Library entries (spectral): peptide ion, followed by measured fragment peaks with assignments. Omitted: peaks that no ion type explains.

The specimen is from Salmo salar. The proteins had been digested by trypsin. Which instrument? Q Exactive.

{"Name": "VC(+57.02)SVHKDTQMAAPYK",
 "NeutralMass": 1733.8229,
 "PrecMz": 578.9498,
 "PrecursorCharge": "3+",
 "ms2": [[260.1060,342,"b2+"],[310.1780,160,"y2+"],[407.2290,999,"y3+"],[484.1940,148,"internal C(+57.02)SVH"],[549.3021,199,"y5+"],[645.3176,419,"y11++"],[738.3635,130,"y13++"],[818.3939,126,"y14++"],[1024.4747,167,"y9+"],[1152.5613,189,"y10+"]]}
Match probability: 0.99

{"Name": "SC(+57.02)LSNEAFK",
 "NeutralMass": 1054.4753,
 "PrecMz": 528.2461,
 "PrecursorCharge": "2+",
 "ms2": [[248.0697,924,"b2+"],[294.1807,407,"y2+"],[315.1307,132,"internal NEA"],[365.2205,397,"y3+"],[402.1632,301,"internal SNEA"],[494.2636,116,"y4+"],[608.2993,119,"y5+"],[695.3358,999,"y6+"],[808.4196,854,"y7+"]]}
Match probability: 0.99

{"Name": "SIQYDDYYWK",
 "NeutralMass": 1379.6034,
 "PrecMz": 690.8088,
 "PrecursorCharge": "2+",
 "ms2": [[159.0915,118,"imm(W)"],[173.1283,999,"a2+"],[201.1232,169,"b2+"],[279.0973,57,"internal YD"],[329.1804,69,"b3+"],[333.1914,387,"y2+"],[350.1485,60,"internal YW"],[394.1242,200,"internal YDD"],[496.2559,159,"y3+"],[581.7436,151,"y8-H2O++"],[659.3231,176,"y4+"],[774.3448,112,"y5+"],[889.3703,135,"y6+"],[1052.4324,152,"y7+"],[1162.4846,41,"y8-H2O+"],[1163.4688,110,"y8-NH3+"],[1180.4894,20,"y8+"]]}
Match probability: 0.99